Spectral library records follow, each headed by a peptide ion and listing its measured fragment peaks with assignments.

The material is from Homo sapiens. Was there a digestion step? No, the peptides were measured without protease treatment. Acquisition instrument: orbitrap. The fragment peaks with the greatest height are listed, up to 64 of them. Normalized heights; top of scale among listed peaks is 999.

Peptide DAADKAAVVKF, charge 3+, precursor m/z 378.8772
129.103   999
159.077   664 "a2"
120.081   340 "F immonium"
84.082   265 "K-NH3 immonium"
86.097   233
294.182   228 "y2"
187.072   191 "b2"
166.087   169 "y1"
141.066   133
88.040   128 "a1"
228.172   121 "internal VK"
1134.644   104
393.250   95 "y3"
136.076   85
556.307   85
624.286   80
563.356   62 "y5"
634.394   60 "y6"
226.119   57
187.108   53
242.151   52 "internal AAV"
183.113   52
99.056   50
386.204   48 "internal AADK"
655.379   46
244.130   42 "internal DK"
457.234   41
104.054   39
492.322   35 "y4"
584.342   34
315.166   32 "internal ADK"
277.155   32 "y2-NH3"
485.273   32 "b10 2+"
469.315   31
341.220   30 "internal AAVV"
297.155   30
115.087   30
110.072   28
218.265   26
84.043   25
155.118   25
197.129   25 "y3 2+"
201.124   24
143.118   23 "internal AV-CO"
572.267   22 "b6"
285.156   22
368.195   22
420.204   21
381.750   20 "y7 2+"
114.055   20
142.050   20
737.372   20
147.113   20
474.782   18 "y9 2+"
496.226   17
171.113   17 "internal AV"
643.308   14 "b7"
554.260   13 "b6-H2O"
566.258   13
627.373   13
101.108   13 "K immonium"
102.055   12
528.311   11
709.379   11
Match confidence: 99%

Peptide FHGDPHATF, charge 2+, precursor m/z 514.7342
285.135   999 "b2"
616.367   749
235.119   728
930.488   625
457.181   618 "b4"
745.411   537
110.072   537 "H immonium"
86.097   511
572.283   497 "y5"
310.115   362 "internal HGD"
166.061   358
283.140   347
268.108   329
584.252   315
1027.542   305
101.071   299
257.140   288 "a2"
691.292   278 "b6"
554.273   269 "y5-H2O"
120.081   224 "F immonium"
306.156   194 "internal PHA"
267.134   188 "y2"
129.103   182
155.082   180
422.145   180
84.082   164
373.245   162
72.081   140
913.465   140
173.092   139
412.184   129
84.045   128
166.086   127 "y1"
136.076   125
218.625   124
263.106   121
873.471   120
332.155   119
74.061   119 "T immonium"
216.098   118
201.123   116
699.275   114
478.205   114
255.145   102
127.087   99
182.081   97
407.205   95 "internal PHAT"
207.125   94
186.088   90
302.208   85
144.066   82
389.194   82
189.088   81
212.118   79
375.200   77
559.344   77
599.339   71
171.077   68
472.315   62
209.104   61
258.109   59
856.443   59
198.088   53
132.102   52
Match confidence: 99%

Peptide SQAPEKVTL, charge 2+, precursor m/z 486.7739
216.098   999 "b2"
105.066   443
86.097   441 "L/I immonium"
686.410   329 "y6"
120.081   269
757.444   267 "y7"
454.267   254 "internal PEKV"
287.135   252 "b3"
70.066   214 "P immonium"
129.103   209
355.197   204 "internal PEK"
525.304   191
361.114   166
136.076   151
72.082   138 "V immonium"
132.102   128 "y1"
233.149   117 "y2"
199.071   112 "b2-NH3"
180.066   110
215.139   104 "y2-H2O"
507.293   97
555.315   86 "internal PEKVT"
74.061   86 "T immonium"
426.232   78
460.311   78 "y4"
84.045   74 "E-H2O immonium"
227.103   70 "internal PE"
228.134   69
110.072   69
84.082   69 "K-NH3 immonium"
626.343   66
182.081   65
695.327   63
136.062   57
436.257   56
375.200   55
102.056   53 "E immonium"
740.396   50 "b7"
197.129   46
668.402   38 "y6-H2O"
267.113   38
218.585   37
201.125   37 "internal VT"
198.087   35 "b2-H2O"
270.109   33 "b3-NH3"
298.141   32 "internal APE"
240.134   31
129.066   30
155.082   29
183.113   28 "internal VT-H2O"
130.050   27
260.161   26
101.072   26 "Q immonium"
169.097   23 "internal AP"
608.338   22
858.381   21
348.167   19
299.173   18
385.208   17
199.107   17 "internal PE-CO"
159.113   17
497.308   16
589.357   16 "y5"
369.178   16
Match confidence: 99%